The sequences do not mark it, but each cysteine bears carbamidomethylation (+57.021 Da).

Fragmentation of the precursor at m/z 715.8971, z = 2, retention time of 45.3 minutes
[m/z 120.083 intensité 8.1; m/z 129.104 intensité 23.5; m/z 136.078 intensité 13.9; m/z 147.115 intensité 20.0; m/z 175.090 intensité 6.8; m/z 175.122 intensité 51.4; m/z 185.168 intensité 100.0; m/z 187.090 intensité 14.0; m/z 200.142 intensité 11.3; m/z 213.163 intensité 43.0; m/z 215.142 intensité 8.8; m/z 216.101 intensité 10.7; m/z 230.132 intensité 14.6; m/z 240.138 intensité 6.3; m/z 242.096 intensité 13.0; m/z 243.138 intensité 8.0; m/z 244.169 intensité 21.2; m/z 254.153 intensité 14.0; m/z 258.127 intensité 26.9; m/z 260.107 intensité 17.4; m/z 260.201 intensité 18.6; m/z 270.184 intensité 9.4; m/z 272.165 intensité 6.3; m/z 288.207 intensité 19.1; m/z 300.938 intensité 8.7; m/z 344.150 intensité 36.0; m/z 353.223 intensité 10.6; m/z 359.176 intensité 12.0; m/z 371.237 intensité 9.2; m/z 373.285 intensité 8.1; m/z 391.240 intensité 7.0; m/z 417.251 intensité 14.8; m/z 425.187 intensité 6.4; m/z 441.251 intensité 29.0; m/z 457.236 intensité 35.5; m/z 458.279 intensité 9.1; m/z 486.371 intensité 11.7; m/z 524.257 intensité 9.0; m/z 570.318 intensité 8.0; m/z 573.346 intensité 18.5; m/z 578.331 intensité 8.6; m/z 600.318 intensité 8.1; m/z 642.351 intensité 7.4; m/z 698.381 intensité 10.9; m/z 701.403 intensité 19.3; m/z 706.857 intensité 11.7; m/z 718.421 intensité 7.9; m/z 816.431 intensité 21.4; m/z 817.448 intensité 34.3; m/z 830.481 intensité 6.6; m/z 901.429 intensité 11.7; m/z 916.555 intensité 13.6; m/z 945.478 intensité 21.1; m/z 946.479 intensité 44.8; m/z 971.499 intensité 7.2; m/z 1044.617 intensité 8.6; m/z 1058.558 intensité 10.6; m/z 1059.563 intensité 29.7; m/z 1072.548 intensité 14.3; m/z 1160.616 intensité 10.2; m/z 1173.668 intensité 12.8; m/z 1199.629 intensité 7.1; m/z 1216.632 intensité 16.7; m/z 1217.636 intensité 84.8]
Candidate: AWEQVVNDTLKK, 90%
Modifications: none
Molecular formula: C64H103N17O20
Theoretical neutral mass: 1429.7565 Da
Bond coverage: 5 of 11
Order not fixed by the main ion series: A1-W2, N7-K11
Explained peaks:
[m/z 120.083 intensité 8.1 [n/a]; m/z 129.104 intensité 23.5 [y1-18]; m/z 136.078 intensité 13.9 [n/a]; m/z 147.115 intensité 20.0 [y1]; m/z 175.090 intensité 6.8 [n/a]; m/z 175.122 intensité 51.4 [n/a]; m/z 185.168 intensité 100.0 [n/a]; m/z 187.090 intensité 14.0 [n/a]; m/z 200.142 intensité 11.3 [n/a]; m/z 213.163 intensité 43.0 [n/a]; m/z 215.142 intensité 8.8 [n/a]; m/z 216.101 intensité 10.7 [n/a]; m/z 230.132 intensité 14.6 [a2]; m/z 240.138 intensité 6.3 [n/a]; m/z 242.096 intensité 13.0 [n/a]; m/z 243.138 intensité 8.0 [n/a]; m/z 244.169 intensité 21.2 [n/a]; m/z 254.153 intensité 14.0 [n/a]; m/z 258.127 intensité 26.9 [b2]; m/z 260.107 intensité 17.4 [n/a]; m/z 260.201 intensité 18.6 [n/a]; m/z 270.184 intensité 9.4 [n/a]; m/z 272.165 intensité 6.3 [n/a]; m/z 288.207 intensité 19.1 [n/a]; m/z 300.938 intensité 8.7 [n/a]; m/z 344.150 intensité 36.0 [n/a]; m/z 353.223 intensité 10.6 [n/a]; m/z 359.176 intensité 12.0 [a3]; m/z 371.237 intensité 9.2 [n/a]; m/z 373.285 intensité 8.1 [n/a]; m/z 391.240 intensité 7.0 [n/a]; m/z 417.251 intensité 14.8 [n/a]; m/z 425.187 intensité 6.4 [n/a]; m/z 441.251 intensité 29.0 [n/a]; m/z 457.236 intensité 35.5 [n/a]; m/z 458.279 intensité 9.1 [n/a]; m/z 486.371 intensité 11.7 [n/a]; m/z 524.257 intensité 9.0 [n/a]; m/z 570.318 intensité 8.0 [n/a]; m/z 573.346 intensité 18.5 [n/a]; m/z 578.331 intensité 8.6 [y10-18^2]; m/z 600.318 intensité 8.1 [n/a]; m/z 642.351 intensité 7.4 [n/a]; m/z 698.381 intensité 10.9 [n/a]; m/z 701.403 intensité 19.3 [y6-17]; m/z 706.857 intensité 11.7 [n/a]; m/z 718.421 intensité 7.9 [y6]; m/z 816.431 intensité 21.4 [n/a]; m/z 817.448 intensité 34.3 [n/a]; m/z 830.481 intensité 6.6 [n/a]; m/z 901.429 intensité 11.7 [n/a]; m/z 916.555 intensité 13.6 [y8]; m/z 945.478 intensité 21.1 [n/a]; m/z 946.479 intensité 44.8 [n/a]; m/z 971.499 intensité 7.2 [n/a]; m/z 1044.617 intensité 8.6 [y9]; m/z 1058.558 intensité 10.6 [n/a]; m/z 1059.563 intensité 29.7 [n/a]; m/z 1072.548 intensité 14.3 [n/a]; m/z 1160.616 intensité 10.2 [n/a]; m/z 1173.668 intensité 12.8 [y10]; m/z 1199.629 intensité 7.1 [n/a]; m/z 1216.632 intensité 16.7 [n/a]; m/z 1217.636 intensité 84.8 [n/a]]

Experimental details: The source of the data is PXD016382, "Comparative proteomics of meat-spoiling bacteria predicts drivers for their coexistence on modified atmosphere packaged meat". Experimental condition: material: bacterial cells; medium: meat simulation medium; time: exponential growth phase. Digestion protease: trypsin. MS2 spectra: HCD, acquired on Q Exactive HF-X.